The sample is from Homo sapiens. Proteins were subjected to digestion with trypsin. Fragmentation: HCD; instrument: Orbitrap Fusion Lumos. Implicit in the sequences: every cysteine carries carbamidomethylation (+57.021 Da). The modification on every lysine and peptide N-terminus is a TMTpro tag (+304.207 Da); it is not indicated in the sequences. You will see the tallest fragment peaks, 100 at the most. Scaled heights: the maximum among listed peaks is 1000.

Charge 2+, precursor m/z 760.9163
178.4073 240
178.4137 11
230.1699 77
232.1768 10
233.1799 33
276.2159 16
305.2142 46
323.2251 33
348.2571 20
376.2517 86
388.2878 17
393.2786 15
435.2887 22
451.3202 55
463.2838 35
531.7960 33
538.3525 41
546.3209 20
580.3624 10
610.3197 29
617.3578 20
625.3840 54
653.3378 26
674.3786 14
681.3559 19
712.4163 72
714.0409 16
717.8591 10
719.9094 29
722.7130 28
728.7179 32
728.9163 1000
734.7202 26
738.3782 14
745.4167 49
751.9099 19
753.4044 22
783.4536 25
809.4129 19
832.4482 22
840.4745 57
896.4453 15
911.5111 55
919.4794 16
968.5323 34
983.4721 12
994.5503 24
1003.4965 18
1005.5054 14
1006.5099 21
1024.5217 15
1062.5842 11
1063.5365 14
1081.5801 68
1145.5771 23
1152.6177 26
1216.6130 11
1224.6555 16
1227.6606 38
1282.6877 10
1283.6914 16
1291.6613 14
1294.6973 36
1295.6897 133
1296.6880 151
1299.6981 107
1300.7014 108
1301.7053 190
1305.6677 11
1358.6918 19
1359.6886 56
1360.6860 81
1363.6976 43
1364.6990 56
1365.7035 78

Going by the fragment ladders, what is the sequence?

Precursor (2+) at m/z 760.9163: neutral mass 1519.818 Da.

From the C-terminus, the y series, with water plus one proton (19.018) as its origin:
y1 451.3202: +432.3024 = K(+304.21)
y2 538.3525: +87.0323 = S
y3 625.3840: +87.0315 = S
y4 712.4163: +87.0323 = S
y5 783.4536: +71.0373 = A
y6 840.4745: +57.0209 = G
y7 911.5111: +71.0366 = A
y9 1145.5771: +234.0660 = possibly M(+15.99) + S
Going from the last y ion to the whole peptide (MH+): 375.25 = A with the terminal +304.21

b ladder as read from the N-terminus, with a proton (1.007) as the base:
b1 376.2517: +375.2444 = A with the terminal +304.21
b2 463.2838: +87.0321 = S
b3 610.3197: +147.0359 = M(+15.99)
b4 681.3559: +71.0362 = A
b5 738.3782: +57.0223 = G
b6 809.4129: +71.0347 = A
b7 896.4453: +87.0324 = S
b8 983.4721: +87.0268 = S
Step from the final b ion to the whole peptide (MH+ - H2O): 519.34 = possibly K(+304.21) + S

It matches ASM[Oxidation]AGASSSK, which is 1519.816 Da by calculation.

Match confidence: almost certain
Annotation: cleaved tag at 305.21; a_1 at 348.26; b_1 at 376.25; a_2 at 435.29; y_1 at 451.32; b_2 at 463.28; y_2 at 538.35; b_3-CH4SO at 546.32; b_3 at 610.32; b_4-CH4SO at 617.36; y_3 at 625.38; b_5-CH4SO at 674.38; b_4 at 681.36; y_4 at 712.42; precursor-CH4SO(2+) at 728.92; b_5 at 738.38; b_6-CH4SO at 745.42; precursor-H2O(2+) at 751.91; y_5 at 783.45; b_6 at 809.41; b_7-CH4SO at 832.45; y_6 at 840.47; b_7 at 896.45; y_7 at 911.51; b_8-CH4SO at 919.48; b_8 at 983.47; y_8-CH4SO at 994.55; b_9-CH4SO at 1006.51; y_9-CH4SO at 1081.58; y_9 at 1145.58